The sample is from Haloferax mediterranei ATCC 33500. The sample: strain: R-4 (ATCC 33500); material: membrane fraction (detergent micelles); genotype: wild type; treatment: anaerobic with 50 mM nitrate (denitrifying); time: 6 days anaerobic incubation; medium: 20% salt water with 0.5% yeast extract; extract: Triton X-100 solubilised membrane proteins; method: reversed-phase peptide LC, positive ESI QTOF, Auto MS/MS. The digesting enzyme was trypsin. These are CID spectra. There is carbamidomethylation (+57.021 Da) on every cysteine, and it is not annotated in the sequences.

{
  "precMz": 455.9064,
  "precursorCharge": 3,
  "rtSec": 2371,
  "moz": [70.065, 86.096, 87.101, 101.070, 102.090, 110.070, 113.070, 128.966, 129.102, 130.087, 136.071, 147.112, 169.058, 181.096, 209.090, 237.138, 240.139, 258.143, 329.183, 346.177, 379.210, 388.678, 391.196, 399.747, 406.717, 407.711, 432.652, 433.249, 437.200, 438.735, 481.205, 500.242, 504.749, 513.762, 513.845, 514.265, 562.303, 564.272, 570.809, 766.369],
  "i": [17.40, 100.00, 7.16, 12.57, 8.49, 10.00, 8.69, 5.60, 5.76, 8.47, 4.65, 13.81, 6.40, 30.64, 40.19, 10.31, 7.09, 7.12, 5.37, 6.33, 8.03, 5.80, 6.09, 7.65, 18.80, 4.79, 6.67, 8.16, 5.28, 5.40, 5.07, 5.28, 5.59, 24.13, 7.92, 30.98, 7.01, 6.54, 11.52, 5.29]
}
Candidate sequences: {"EPLDVHEIGTQK": 0.90}
Modified residues: none
Elemental formula: C59H96N16O21
Precursor error: +2.8 ppm
Intensity explained: 63%
Bond coverage: 4 of 11
Precursor neutral mass: 1364.697 Da
Stretches of unproven order: E1-L3, D4-V5, E7-Q11
Identified fragments: P immonium (70.07) | L/I immonium (86.10) | Q immonium (101.07) | H immonium (110.07) | y1-H2O+ (129.10) | y1-NH3+ (130.09) | y1+ (147.11) | b2-H2O+ (209.09) | y2-NH3+ (258.14) | y6-H2O++ (329.18) | b6++ (346.18) | y7++ (406.72) | b4-H2O+ (437.20) | internal DVHE (481.21) | y9-H2O++ (504.75) | y9++ (513.76) | y9++ isotope (514.27)